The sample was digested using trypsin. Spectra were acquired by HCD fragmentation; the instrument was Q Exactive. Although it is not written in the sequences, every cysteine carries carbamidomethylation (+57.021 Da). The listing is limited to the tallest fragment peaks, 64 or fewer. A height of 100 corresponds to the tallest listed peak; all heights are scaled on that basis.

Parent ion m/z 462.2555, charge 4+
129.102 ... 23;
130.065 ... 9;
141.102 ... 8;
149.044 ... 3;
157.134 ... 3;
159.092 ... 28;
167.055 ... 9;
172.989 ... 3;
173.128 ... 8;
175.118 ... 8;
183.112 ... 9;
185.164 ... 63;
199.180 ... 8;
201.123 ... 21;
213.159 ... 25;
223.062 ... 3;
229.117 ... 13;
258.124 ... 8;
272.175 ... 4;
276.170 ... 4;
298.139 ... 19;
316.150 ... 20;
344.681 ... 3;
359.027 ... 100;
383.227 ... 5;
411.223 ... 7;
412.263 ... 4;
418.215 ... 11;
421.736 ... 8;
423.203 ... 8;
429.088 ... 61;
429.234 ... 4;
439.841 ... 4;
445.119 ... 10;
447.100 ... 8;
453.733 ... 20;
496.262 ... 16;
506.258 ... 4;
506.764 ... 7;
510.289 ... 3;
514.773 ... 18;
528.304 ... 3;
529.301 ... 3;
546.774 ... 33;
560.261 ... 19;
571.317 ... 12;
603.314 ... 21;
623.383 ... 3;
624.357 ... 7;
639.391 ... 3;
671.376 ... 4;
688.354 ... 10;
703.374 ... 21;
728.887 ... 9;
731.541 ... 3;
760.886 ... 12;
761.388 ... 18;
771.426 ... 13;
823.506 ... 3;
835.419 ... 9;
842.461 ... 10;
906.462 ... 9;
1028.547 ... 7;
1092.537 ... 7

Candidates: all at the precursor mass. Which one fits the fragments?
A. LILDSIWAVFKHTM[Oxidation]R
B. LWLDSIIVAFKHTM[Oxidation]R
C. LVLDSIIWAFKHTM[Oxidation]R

C: LVLDSIIWAFKHTM[Oxidation]R.

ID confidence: secure, 99%
Assignments:
imm(W) 159.092
y1 175.118
a2 185.164
b2 213.159
int. LDS-H2O 298.139
int. LDS 316.150
y5(2+) 344.681
y6(2+) 418.215
y7-CH4SO(2+) 421.736
y3 423.203
int. LDSI 429.234
y7(2+) 453.733
y4-CH4SO 496.262
b5-H2O 510.289
y8-CH4SO(2+) 514.773
b5 528.304
y8(2+) 546.774
y4 560.261
y9-CH4SO(2+) 571.317
y9(2+) 603.314
y5-CH4SO 624.357
y11-CH4SO(2+) 671.376
y5 688.354
y11(2+) 703.374
y12-CH4SO(2+) 728.887
y12(2+) 760.886
y12(2+) 13C 761.388
y6-CH4SO 771.426
y6 835.419
y7-CH4SO 842.461
y7 906.462
y8-CH4SO 1028.547
y8 1092.537